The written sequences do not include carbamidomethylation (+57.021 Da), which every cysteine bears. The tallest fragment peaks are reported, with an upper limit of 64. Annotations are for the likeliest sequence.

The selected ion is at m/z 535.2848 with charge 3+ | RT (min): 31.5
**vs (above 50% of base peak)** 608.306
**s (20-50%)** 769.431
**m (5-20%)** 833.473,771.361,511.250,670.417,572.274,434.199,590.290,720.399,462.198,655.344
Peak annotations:
* 608.306 = y5
* 833.473 = b7
* 771.361 = y6
* 511.250 = y4
* 670.417 = b6
* 590.290 = y5-H2O
* 462.198 = internal YPSN
First choice: VKEILSYYPSNYK
Reliability: 0.90
Chemical formula: C76H114N16O22
Error: +2.0 ppm
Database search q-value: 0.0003
Order not shown by the fragments: V1-S6, S10-K13

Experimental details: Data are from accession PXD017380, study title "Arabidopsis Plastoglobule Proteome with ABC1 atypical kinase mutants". Species sampled: Arabidopsis thaliana. Sample conditions: strain: Col-0; time: 2.5 weeks growth; medium: soil, 16 hour photoperiod. Digestion protease: trypsin. Which instrument? Q Exactive.